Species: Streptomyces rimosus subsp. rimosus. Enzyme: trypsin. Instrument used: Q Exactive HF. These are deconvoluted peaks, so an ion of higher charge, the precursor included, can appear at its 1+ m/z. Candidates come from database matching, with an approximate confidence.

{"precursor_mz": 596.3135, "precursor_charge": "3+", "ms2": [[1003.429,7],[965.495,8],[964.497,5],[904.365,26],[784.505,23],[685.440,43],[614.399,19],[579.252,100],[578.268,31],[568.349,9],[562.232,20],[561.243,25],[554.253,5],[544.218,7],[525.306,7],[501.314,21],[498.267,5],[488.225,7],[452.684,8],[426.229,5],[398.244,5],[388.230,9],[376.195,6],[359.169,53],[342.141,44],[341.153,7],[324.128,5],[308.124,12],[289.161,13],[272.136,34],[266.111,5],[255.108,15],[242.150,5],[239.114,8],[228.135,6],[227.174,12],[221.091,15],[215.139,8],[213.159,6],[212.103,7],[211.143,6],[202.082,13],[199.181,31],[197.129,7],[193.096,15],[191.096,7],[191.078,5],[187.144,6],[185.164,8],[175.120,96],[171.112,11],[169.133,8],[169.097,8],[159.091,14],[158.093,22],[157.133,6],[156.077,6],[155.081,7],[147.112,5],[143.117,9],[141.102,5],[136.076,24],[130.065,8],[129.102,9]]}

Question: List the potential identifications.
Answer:
- AYHSLGC[+57.0215]DVVALIVNR [secure]

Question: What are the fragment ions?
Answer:
* 175.120 = y1
* 685.440 = y6
* 272.136 = y2-NH3
* 578.268 = b11-H2O++
* 904.365 = b8
* 136.076 = Imm-Y
* 784.505 = y7
* 158.093 = y1-NH3
* 501.314 = y4
* 614.399 = y5
* 289.161 = y2
* 388.230 = y3
* 452.684 = b8++
* 1003.429 = b9

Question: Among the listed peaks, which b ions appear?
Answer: b8 and b9.